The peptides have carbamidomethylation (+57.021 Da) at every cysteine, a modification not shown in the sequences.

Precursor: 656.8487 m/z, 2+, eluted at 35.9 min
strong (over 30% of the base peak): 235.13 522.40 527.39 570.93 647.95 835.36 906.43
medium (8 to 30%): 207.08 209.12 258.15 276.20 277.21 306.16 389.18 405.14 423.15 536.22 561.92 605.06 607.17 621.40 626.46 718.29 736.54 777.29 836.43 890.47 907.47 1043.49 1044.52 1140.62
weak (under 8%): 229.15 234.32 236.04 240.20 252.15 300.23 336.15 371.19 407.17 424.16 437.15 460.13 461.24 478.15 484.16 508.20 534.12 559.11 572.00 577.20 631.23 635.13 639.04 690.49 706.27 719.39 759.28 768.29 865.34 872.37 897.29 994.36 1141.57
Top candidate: ATPHAVEALFEK - secure
Mods: none
Elemental formula: C60H93N15O18
Calculated mass: 1311.6823 Da
From protein: Protein-arginine-phosphatase (ywlE, P39155)
Protein positions: 47-58
Precursor neutral mass: 1311.683 Da
Order not fixed by the main ion series: E11-K12
Fragment annotation: 276.20 y2 +EK, 423.15 y3 +F, 536.22 y4 +L, 607.17 y5 +A, 736.54 y6 +E, 835.36 y7 +V, 906.43 y8 +A, 1043.49 y9 +H, 522.40 y9²⁺, 1140.62 y10 +P, 570.93 y10²⁺, 621.40 y11²⁺ +T, 407.17 b4, 478.15 b5 +A, 577.20 b6 +V, 706.27 b7 +E, 777.29 b8 +A, 890.47 b9 +L, 258.15 y2-H2O, 405.14 y3-H2O, 718.29 y6-H2O, 561.92 y10-H2O²⁺, 252.15 b3-H2O, 389.18 b4-H2O, 460.13 b5-H2O, 559.11 b6-H2O, 759.28 b8-H2O, 872.37 b9-H2O, 647.95 precursor-H2O²⁺, 424.16 y3 M+1, 836.43 y7 M+1, 907.47 y8 M+1, 1044.52 y9 M+1, 1141.57 y10 M+1

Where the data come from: The sample is from Bacillus subtilis subsp. subtilis NCIB 3610 = ATCC 6051 = DSM 10. Experimental condition: strain: NCIB 3610; material: pellicle biofilm cells; time: 28 h. The sample was digested using trypsin. Fragmented using HCD. Low-resolution MS/MS; allow 0.5 m/z on fragment masses.